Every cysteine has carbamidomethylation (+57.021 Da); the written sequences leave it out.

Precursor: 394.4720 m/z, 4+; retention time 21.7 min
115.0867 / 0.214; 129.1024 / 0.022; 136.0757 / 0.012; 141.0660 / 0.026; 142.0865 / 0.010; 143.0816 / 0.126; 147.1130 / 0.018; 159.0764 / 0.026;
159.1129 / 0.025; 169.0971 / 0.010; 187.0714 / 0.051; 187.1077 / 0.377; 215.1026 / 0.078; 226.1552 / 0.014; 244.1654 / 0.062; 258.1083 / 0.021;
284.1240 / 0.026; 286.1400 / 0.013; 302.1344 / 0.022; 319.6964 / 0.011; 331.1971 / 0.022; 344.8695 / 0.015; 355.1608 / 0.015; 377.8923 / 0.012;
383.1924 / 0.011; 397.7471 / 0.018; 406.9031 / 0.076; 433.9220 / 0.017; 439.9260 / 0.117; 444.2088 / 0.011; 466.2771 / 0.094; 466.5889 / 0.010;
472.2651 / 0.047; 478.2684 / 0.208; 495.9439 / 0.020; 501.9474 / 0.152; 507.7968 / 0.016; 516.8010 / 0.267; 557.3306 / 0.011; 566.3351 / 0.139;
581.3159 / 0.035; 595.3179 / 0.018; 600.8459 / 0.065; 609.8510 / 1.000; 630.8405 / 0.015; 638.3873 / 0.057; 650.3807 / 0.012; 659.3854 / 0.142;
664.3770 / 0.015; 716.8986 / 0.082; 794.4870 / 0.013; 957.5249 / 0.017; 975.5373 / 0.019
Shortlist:
  AADVSVTHRPPLSPK, probability 99%
Molecular formula: C69H115N21O21; Theoretical neutral mass: 1573.8576 Da; Matched intensity: 93%; Cleavages seen: 12 of 14; Stretches of unproven order: P10-L12
Peak identities:
ion	m/z
a2	115.0867
y1-H2O	129.1024
b2	143.0816
y1	147.1130
internal AD-CO	159.0764
internal VS-CO	159.1129
internal VS-H2O	169.0971
internal AD	187.0714
internal VS	187.1077
internal DV	215.1026
y2-H2O	226.1552
y2	244.1654
b3	258.1083
internal DVS-H2O	284.1240
internal ADV	286.1400
internal DVS	302.1344
y6++	319.6964
y3	331.1971
y9+++	344.8695
y10+++	377.8923
y7++	397.7471
y11+++	406.9031
y12+++	439.9260
b5	444.2088
y8++	466.2771
y13+++	478.2684
y14+++	501.9474
y9-H2O++	507.7968
y9++	516.8010
y10-H2O++	557.3306
y10++	566.3351
y11-H2O++	600.8459
y11++	609.8510
y6	638.3873
y12-H2O++	650.3807
y12++	659.3854
y13++	716.8986
y7	794.4870

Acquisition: Sample details: run type: standard. Precursor fragmentation: HCD. No biological sample was used; the peptides were synthesised.